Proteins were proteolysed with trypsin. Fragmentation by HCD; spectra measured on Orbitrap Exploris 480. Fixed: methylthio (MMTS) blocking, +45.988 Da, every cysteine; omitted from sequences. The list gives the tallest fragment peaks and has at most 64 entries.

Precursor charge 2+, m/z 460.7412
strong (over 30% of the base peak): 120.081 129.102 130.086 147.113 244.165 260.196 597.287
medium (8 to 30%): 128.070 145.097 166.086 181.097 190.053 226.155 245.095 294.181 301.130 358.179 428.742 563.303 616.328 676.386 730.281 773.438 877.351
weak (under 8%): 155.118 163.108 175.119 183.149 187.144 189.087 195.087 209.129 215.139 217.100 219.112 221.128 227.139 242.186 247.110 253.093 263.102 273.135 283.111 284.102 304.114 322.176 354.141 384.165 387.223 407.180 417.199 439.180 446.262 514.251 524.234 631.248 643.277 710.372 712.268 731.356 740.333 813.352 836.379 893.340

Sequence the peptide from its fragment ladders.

The neutral mass calculated from the precursor m/z 460.7412 and charge 2+ is 919.468 Da.

Here is the y series, read from the C-terminus and starting from water plus a proton (19.018):
y1 147.113: +128.095 = K
y2 260.196: +113.083 = L/I
y? 563.303: +303.107 = a stretch of undetermined residues
y? 676.386: +113.083 = L/I
y? 773.438: +97.052 = P
From the last y ion to the intact peptide (MH+): 147.04 = M(+15.99)

Take a proton (1.007) as the start and read the b series from the N-terminus:
b2 245.095: +244.088 = a gap consistent with D + E, or M(+15.99) + P
b3 358.179: +113.084 = L/I

The steps fix M[Oxidation]PL[303.107 Da]LK, where a mass stands for residues that they leave open. Any L could be I.

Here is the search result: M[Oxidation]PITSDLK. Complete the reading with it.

- TSD: calculated 303.107, observed 303.107
Its calculated mass is 919.468 Da, and the precursor gives 919.468.

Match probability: 0.99
Identified fragments: 129.102 = y1-H2O; 130.086 = y1-NH3; 147.113 = y1; 181.097 = b2-CH4SO; 217.100 = a2; 242.186 = y2-H2O; 245.095 = b2; 260.196 = y2; 294.181 = b3-CH4SO; 304.114 = internal TSD; 358.179 = b3; 387.223 = y7++; 417.199 = internal ITSD; 428.742 = precursor-CH4SO++; 514.251 = internal PITSD; 563.303 = y5; 597.287 = b6-CH4SO; 643.277 = b6-H2O; 676.386 = y6; 710.372 = b7-CH4SO; 773.438 = y7